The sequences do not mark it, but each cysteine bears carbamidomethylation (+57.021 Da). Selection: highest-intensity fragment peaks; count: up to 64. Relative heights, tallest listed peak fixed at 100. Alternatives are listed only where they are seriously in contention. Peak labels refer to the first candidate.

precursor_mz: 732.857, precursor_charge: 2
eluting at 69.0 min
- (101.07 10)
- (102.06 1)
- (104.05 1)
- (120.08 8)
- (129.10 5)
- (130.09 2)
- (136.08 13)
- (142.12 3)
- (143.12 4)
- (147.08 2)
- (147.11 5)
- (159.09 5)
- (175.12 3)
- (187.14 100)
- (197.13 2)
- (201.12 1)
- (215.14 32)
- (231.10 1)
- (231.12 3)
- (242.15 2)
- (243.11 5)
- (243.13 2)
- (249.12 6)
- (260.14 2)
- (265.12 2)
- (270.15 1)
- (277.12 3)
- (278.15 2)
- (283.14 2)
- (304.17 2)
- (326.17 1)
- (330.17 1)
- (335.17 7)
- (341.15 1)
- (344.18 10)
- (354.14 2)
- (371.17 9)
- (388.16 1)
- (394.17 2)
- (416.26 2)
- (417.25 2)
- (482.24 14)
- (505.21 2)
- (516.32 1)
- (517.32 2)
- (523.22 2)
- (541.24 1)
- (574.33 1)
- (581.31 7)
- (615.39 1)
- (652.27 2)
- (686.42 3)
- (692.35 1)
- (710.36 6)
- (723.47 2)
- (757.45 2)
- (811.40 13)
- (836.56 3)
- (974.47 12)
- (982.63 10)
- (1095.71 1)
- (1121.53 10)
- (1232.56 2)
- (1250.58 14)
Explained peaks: E immonium = 102.06 | M immonium = 104.05 | F immonium = 120.08 | y1-H2O = 129.10 | y1-NH3 = 130.09 | Y immonium = 136.08 | y1 = 147.11 | a2 = 187.14 | b2-H2O = 197.13 | b2 = 215.14 | internal IE = 243.13 | internal EF-CO = 249.12 | internal YT = 265.12 | internal EF = 277.12 | y2 = 278.15 | internal VFG = 304.17 | b3-H2O = 326.17 | internal TEV = 330.17 | y3 = 335.17 | b3 = 344.18 | y4 = 482.24 | y5 = 581.31 | y6-H2O = 692.35 | y6 = 710.36 | y7 = 811.40 | y8 = 974.47 | y9 = 1121.53 | y10 = 1250.58
Best candidate: TIEFYTEVFGMK
Confidence: secure
Not ruled out: nothing close
Modified residues: none; Chemical formula: C69H101N13O20S; Monoisotopic mass: 1463.7007 Da; Bond coverage: 10 of 11; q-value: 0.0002; Stretches of unproven order: T1-I2

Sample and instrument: Experimental condition: organism: Arabidopsis thaliana; strain: Columbia; material: submerged culture medium; genotype: wild type; medium: B5 liquid medium with 1% sucrose; extract: Lys-C/trypsin digest. The proteins underwent trypsin digestion. Spectra were recorded on Q Exactive using HCD fragmentation.